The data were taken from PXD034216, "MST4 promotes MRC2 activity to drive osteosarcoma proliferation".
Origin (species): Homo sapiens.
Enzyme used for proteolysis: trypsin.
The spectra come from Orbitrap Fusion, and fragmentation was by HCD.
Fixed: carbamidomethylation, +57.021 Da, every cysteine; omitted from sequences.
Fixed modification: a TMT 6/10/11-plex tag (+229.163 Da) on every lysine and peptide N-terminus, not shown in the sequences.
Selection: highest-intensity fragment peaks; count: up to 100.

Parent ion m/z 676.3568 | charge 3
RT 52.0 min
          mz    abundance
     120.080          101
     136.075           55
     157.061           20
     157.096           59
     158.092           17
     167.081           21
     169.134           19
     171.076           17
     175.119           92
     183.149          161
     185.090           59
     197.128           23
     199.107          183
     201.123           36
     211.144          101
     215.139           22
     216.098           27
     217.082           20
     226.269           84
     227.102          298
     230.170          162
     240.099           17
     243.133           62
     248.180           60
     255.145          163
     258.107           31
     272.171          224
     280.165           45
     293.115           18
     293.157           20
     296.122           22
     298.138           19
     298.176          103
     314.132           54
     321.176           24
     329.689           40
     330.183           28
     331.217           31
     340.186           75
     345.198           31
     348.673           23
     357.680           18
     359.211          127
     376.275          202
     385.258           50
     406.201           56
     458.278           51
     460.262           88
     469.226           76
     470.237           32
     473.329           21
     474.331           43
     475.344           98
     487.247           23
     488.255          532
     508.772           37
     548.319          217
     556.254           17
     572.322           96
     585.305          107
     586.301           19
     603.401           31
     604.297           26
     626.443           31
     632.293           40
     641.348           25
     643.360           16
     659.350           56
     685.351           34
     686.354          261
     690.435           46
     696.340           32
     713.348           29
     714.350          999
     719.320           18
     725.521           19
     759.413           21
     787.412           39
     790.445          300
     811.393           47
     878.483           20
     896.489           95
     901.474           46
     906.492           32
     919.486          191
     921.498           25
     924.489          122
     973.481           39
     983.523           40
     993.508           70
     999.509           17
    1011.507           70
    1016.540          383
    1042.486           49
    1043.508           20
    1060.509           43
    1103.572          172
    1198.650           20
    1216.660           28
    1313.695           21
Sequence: EEPEPLSPELEYIPR (confidence 99%)
Modified residues: only the fixed ones
Precursor error: +1.2 ppm
Matched intensity: 78%
Bonds covered: 13 of 14
Protein match: Probable thioesterase PNKD (PNKD, Q8N490)
Location: 51-65
Observed mass: 2026.049 Da
Order not fixed by the main ion series: L10-E11
Peak assignments: y1 (175.119), y2 (272.171), y3 (385.258), y4 (548.319), y6 (790.445), y7 (919.486), y8 (1016.540), y8^2 (508.772), y9 (1103.572), y10 (1216.660), y11 (1313.695), b1 (359.211), b2 (488.255), b3 (585.305), b4 (714.350), b5 (811.393), b6 (924.489), b7 (1011.507), y1-17 (158.092), y2-17 (255.145), y5-18 (659.350), y5-18^2 (330.183), y7-18 (901.474), y8-17 (999.509), y10-18 (1198.650), b2-18 (470.237), b4-18 (696.340), b7-18 (993.508), a1 (331.217), a2 (460.262), a4 (686.354), a6 (896.489), a7 (983.523), internal-SP-28 (157.096), internal-SP-18 (167.081), internal-PL-28 (183.149), internal-SP (185.090), internal-EP-28 (199.107), internal-LS (201.123), internal-PL (211.144), internal-EL-28 (215.139), internal-EP (227.102), internal-EL (243.133), internal-PLS-18 (280.165), internal-EY (293.115), internal-SPE-18 (296.122), internal-PLS (298.176), internal-SPE (314.132), internal-EPL (340.186), internal-PELE (469.226), internal-PELEY (632.293), immonium Y (136.075), whole tag (230.170)